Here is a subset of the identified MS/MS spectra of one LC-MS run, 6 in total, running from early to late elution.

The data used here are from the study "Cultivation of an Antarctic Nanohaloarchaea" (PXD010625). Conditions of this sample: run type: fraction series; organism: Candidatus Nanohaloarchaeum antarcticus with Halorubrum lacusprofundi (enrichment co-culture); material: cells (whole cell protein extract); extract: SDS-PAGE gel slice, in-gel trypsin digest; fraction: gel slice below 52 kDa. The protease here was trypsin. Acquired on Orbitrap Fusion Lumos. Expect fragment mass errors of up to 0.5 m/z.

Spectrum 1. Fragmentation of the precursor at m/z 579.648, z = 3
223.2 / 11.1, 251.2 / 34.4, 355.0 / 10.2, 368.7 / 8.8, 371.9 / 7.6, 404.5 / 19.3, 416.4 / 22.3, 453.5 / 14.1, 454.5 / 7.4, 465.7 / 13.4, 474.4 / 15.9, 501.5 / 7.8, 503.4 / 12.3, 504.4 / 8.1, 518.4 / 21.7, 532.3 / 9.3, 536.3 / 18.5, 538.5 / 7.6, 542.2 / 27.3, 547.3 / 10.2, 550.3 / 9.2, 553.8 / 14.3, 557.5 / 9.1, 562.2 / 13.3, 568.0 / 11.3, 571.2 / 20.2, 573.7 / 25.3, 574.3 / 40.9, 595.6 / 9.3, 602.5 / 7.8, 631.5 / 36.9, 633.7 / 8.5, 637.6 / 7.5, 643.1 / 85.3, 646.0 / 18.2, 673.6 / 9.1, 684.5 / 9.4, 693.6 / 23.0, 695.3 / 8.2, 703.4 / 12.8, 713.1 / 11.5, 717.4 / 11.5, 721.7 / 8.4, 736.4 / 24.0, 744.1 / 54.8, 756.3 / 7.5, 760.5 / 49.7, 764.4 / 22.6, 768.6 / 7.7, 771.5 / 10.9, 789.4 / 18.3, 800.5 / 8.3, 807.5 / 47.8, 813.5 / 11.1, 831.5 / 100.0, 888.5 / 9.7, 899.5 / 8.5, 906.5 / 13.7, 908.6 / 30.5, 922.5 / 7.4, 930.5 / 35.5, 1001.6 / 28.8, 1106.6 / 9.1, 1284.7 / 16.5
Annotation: 223.2 a2, 251.2 b2, 368.7 b6++, 371.9 y6-H2O++, 404.5 b7++, 416.4 y7++, 465.7 y8++, 518.4 y4, 532.3 b5-H2O, 542.2 y14+++, 550.3 b5, 553.8 b10++, 573.7 precursor-H2O+++, 631.5 y5, 643.1 y11++, 684.5 y12-H2O++, 693.6 y12++, 736.4 b6, 744.1 y13++, 760.5 y6, 789.4 b7-H2O, 807.5 b7, 813.5 y7-H2O, 831.5 y7, 888.5 b8-H2O, 906.5 b8, 930.5 y8, 1001.6 y9, 1106.6 b10, 1284.7 y11
Rank 1: LHTTPE(+57.02)AVAELNTRK (probable)
Mods: carbamidomethylation on E6 | Measured neutral mass: 1735.922 Da | Residues whose order the peaks leave open: N12-K15

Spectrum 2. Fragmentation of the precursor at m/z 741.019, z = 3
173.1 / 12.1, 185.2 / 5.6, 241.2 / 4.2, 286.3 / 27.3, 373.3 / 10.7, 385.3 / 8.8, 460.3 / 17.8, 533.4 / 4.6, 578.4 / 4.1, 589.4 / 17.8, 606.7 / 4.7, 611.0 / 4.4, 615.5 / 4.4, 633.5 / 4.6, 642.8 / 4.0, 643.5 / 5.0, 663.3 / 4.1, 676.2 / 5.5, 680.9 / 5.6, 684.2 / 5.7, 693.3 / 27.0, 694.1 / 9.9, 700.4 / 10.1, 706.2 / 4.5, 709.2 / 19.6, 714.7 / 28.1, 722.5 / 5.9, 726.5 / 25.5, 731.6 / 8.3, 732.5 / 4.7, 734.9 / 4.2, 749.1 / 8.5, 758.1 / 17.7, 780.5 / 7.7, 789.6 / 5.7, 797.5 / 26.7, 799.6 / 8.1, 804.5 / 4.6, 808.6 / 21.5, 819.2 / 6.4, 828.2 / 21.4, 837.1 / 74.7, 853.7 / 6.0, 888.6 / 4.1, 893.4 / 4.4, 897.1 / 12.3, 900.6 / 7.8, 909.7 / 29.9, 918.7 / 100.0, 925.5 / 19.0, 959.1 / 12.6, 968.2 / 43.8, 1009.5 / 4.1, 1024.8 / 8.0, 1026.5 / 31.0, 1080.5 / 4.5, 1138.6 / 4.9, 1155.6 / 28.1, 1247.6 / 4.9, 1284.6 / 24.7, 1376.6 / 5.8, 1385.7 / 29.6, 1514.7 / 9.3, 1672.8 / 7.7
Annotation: 173.1 b2, 286.3 b3, 373.3 y3, 385.3 b4, 460.3 y4, 578.4 y10++, 589.4 y5, 642.8 y11++, 693.3 y12++, 726.5 y6, 734.9 precursor-H2O+++, 749.1 y13-H2O++, 758.1 y13++, 780.5 y7-NH3, 797.5 y7, 799.6 y14-H2O++, 808.6 y14++, 837.1 y15++, 909.7 y16-H2O++, 918.7 y16++, 925.5 y8, 959.1 y17-H2O++, 968.2 y17++, 1009.5 y9-NH3, 1024.8 y18++, 1026.5 y9, 1138.6 y10-NH3, 1155.6 y10, 1284.6 y11, 1385.7 y12, 1514.7 y13, 1672.8 y15
Rank 1: TAIVYGTETEETQAHESPTR selected as M+1 (secure)
Mods: none | Measured neutral mass: 2220.035 Da (M+1 peak) | Residues whose order the peaks leave open: T1-A2, P18-R20

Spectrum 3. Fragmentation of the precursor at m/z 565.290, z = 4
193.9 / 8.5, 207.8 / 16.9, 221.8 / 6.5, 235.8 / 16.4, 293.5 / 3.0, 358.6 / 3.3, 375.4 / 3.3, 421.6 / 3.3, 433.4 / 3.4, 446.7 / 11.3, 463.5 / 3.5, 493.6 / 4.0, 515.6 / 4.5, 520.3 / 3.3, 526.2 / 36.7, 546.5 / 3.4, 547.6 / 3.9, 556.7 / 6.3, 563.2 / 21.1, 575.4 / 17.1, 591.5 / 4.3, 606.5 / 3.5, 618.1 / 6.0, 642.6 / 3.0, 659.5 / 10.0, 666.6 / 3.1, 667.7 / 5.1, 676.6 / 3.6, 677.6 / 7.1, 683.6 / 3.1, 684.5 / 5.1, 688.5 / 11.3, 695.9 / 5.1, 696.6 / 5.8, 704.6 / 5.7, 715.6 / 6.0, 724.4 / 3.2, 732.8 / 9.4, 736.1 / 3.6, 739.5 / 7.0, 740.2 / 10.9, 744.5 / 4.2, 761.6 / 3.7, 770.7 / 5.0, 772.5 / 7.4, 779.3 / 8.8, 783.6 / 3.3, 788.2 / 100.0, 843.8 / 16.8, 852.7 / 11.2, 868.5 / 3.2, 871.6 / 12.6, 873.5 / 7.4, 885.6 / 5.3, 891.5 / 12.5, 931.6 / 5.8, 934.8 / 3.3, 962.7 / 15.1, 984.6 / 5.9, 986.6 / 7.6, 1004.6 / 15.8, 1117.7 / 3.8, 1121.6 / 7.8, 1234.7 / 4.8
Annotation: 433.4 y4, 546.5 y5, 618.1 y11++, 659.5 y6-H2O, 667.7 y12++, 677.6 y6, 695.9 y13++, 739.5 y14++, 779.3 y15-H2O++, 788.2 y15++, 843.8 y16-H2O++, 852.7 y16++, 871.6 y8, 962.7 y18++, 984.6 y9, 1121.6 y10, 1234.7 y11
Rank 1: AYVGYEPSGVLHIGHMLTANK selected as M+1 (secure)
Mods: none | Measured neutral mass: 2257.131 Da (M+1 peak) | Residues whose order the peaks leave open: A1-V3, G4-Y5, G14-H15, T18-K21

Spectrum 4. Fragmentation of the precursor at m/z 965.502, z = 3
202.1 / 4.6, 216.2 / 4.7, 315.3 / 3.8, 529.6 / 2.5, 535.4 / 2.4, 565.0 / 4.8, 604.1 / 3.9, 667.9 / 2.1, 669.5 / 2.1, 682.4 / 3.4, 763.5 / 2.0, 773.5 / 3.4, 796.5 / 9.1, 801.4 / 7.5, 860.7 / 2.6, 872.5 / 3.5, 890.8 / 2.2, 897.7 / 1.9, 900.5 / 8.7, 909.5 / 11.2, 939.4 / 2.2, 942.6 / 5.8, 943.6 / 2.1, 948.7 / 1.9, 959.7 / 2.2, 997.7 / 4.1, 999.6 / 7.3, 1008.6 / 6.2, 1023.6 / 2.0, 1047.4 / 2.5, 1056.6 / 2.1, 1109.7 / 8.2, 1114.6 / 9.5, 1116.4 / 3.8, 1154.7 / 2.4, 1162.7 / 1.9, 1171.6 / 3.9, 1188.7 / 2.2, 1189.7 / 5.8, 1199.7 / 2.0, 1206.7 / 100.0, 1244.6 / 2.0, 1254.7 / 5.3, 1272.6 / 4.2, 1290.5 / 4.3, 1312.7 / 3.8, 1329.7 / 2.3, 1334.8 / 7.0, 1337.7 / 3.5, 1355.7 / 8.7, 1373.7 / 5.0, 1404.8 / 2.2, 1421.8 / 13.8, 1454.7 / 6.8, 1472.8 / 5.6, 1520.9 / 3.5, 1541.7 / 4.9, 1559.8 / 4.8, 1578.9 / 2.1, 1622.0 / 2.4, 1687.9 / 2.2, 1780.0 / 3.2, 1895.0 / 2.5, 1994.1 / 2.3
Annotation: 202.1 b2, 315.3 b3, 604.1 y10++, 667.9 y11++, 682.4 y5, 796.5 y6, 801.4 b7, 890.8 y16++, 900.5 b8, 909.5 y7, 997.7 y18++, 999.6 b9, 1008.6 y8, 1047.4 y19++, 1109.7 y9, 1114.6 b10, 1171.6 b11, 1188.7 y10-H2O, 1189.7 y10-NH3, 1199.7 y22-H2O++, 1206.7 y10, 1254.7 b12-H2O, 1272.6 b12, 1290.5 y23++, 1334.8 y11, 1337.7 y24-H2O++, 1355.7 b13-H2O, 1373.7 b13, 1404.8 y12-NH3, 1421.8 y12, 1454.7 b14-H2O, 1472.8 b14, 1520.9 y13, 1541.7 b15-H2O, 1559.8 b15, 1622.0 y14, 1687.9 b16, 1780.0 y16, 1895.0 y17, 1994.1 y18
Rank 1: SNLYGEHVVDGTTVSKPTVINFFVNR selected as M+1 (secure)
Mods: none | Measured neutral mass: 2893.484 Da (M+1 peak) | Residues whose order the peaks leave open: S1-N2, Y4-H7, F22-R26

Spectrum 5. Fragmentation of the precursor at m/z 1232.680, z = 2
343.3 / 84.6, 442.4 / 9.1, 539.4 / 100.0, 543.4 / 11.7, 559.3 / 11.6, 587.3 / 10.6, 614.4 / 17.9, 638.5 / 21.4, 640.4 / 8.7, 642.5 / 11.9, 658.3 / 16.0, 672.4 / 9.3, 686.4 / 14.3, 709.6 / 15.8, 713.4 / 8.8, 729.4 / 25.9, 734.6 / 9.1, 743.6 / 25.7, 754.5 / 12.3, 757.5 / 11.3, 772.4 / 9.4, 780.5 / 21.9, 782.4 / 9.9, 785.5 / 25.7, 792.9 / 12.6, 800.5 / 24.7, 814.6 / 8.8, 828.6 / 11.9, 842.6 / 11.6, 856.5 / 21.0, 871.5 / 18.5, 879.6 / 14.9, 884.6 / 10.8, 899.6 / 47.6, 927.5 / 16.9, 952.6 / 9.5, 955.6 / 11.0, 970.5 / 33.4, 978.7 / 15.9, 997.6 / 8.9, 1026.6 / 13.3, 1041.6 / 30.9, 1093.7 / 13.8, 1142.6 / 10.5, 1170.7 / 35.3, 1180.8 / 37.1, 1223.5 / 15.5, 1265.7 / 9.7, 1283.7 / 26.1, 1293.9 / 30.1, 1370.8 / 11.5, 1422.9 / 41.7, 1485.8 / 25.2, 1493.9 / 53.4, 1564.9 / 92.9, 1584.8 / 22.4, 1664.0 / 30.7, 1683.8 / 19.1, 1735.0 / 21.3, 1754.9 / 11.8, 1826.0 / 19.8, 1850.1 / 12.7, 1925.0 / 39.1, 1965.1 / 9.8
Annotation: 343.3 y3, 442.4 y4, 539.4 y5, 614.4 b6, 638.5 y6, 642.5 b13++, 709.6 y7, 729.4 b7, 743.6 b15++, 772.4 a8, 780.5 y8, 782.4 b8-H2O, 792.9 b16++, 800.5 b8, 842.6 b17++, 871.5 a9, 879.6 y9, 899.6 b9, 952.6 b10-H2O, 970.5 b10, 978.7 y10, 1041.6 b11, 1093.7 y11, 1170.7 b12, 1180.8 y12, 1223.5 precursor-H2O++, 1265.7 b13-H2O, 1283.7 b13, 1293.9 y13, 1370.8 b14, 1422.9 y14, 1485.8 b15, 1493.9 y15, 1564.9 y16, 1584.8 b16, 1664.0 y17, 1683.8 b17, 1735.0 y18, 1754.9 b18, 1826.0 b19, 1850.1 y19, 1925.0 b20, 1965.1 y20
Rank 1: LKAGEDDAVAAEISDVVAAVPVPVK selected as M+1 (probable)
Mods: none | Measured neutral mass: 2463.345 Da (M+1 peak) | Residues whose order the peaks leave open: L1-E5, P23-K25

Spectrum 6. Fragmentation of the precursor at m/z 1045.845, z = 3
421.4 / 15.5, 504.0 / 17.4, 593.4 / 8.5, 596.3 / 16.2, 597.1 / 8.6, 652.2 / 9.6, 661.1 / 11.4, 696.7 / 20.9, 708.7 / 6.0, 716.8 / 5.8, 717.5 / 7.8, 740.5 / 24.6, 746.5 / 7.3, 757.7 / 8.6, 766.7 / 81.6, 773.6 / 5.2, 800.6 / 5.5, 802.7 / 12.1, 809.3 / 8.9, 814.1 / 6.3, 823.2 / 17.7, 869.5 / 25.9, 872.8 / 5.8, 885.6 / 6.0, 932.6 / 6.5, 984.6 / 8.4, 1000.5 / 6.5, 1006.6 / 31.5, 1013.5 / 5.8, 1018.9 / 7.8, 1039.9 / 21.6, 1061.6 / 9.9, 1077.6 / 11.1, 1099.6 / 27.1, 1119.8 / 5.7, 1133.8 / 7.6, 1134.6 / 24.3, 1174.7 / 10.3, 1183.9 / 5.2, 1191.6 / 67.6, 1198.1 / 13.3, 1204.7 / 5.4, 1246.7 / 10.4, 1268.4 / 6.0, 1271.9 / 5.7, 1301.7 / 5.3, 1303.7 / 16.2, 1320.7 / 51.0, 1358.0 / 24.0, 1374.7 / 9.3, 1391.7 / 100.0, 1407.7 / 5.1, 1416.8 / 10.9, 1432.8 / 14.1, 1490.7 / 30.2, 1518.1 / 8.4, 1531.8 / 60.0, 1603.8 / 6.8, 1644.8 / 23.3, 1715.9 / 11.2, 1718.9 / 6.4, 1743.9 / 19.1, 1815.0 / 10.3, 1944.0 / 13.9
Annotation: 421.4 y3, 504.0 y8++, 593.4 y5, 596.3 y11++, 661.1 y12++, 696.7 y13++, 740.5 y6, 757.7 b15-H2O++, 766.7 b15++, 802.7 y15++, 814.1 b16-H2O++, 823.2 b16++, 869.5 y7, 872.8 b17++, 885.6 b9, 984.6 b10, 1006.6 y8, 1018.9 y19++, 1039.9 precursor-H2O+++, 1077.6 y9, 1099.6 b11, 1133.8 b23++, 1134.6 y10, 1191.6 y11, 1198.1 b24++, 1246.7 b12, 1268.4 y23++, 1271.9 b25++, 1303.7 b13, 1320.7 y12, 1358.0 b27++, 1374.7 y13-NH3, 1391.7 y13, 1416.8 b14, 1432.8 y26++, 1490.7 y14, 1518.1 y29++, 1531.8 b15, 1603.8 y15, 1644.8 b16, 1718.9 y16, 1743.9 b17, 1815.0 b18, 1944.0 b19
Rank 1: VGGGSLEERVDFGLDLVAEGGAHEFGDVFR selected as M+1 (secure)
Mods: none | Measured neutral mass: 3134.513 Da (M+1 peak) | Residues whose order the peaks leave open: S5-E7, E8-R9, G26-D27, V28-R30